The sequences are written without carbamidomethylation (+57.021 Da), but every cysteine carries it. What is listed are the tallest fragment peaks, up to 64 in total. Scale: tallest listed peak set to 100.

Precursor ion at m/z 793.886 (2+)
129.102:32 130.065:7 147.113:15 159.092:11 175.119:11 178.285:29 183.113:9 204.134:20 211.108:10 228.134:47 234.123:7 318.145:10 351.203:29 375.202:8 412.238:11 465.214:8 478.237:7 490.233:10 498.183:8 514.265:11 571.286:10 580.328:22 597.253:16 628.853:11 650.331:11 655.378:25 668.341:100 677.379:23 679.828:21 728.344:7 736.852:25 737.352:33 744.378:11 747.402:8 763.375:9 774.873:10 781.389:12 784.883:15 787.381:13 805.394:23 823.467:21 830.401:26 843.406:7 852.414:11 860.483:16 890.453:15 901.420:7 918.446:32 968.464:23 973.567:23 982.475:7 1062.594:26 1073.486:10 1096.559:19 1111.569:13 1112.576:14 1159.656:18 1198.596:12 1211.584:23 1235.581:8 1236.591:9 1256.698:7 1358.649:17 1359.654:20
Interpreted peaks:
147.113: y1
204.134: y2
351.203: y3
514.265: y4
571.286: y5
668.341: y6
805.394: y7
968.464: y8
1096.559: y9
1211.584: y10
1358.649: y11
679.828: y11 2+
736.852: y12 2+
228.134: b2
375.202: b3
490.233: b4
781.389: b6
918.446: b7
1235.581: b10
129.102: y1-H2O
728.344: y12-NH3 2+
211.108: b2-NH3
763.375: b6-H2O
901.420: b7-NH3
890.453: a7
784.883: precursor-NH3 2+
318.145: int. PGY
465.214: int. PGYF
737.352: y12 2+ iso1
1236.591: b10 iso1
1359.654: y11 iso1
Candidate: INFDKYHPGYFGK picked at isotope +1
Reliability: 90%
Formula: C77H104N18O19
Monoisotopic mass: 1584.7725 Da
Bonds covered: 12 of 12
Source protein: Large ribosomal subunit protein uL15 (RPL27A, P46776)
Position in protein: 43-55
Taxon: Homo sapiens
Stretches of unproven order: none

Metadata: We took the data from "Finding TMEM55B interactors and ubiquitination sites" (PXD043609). Sample species: Homo sapiens. Experimental condition: strain: U2OS; material: cells; genotype: overexpression of TMEM55B-GFP; extract: GFP immunoprecipitation, gel bands. The protease here was trypsin. Instrument: Orbitrap Fusion Lumos, HCD.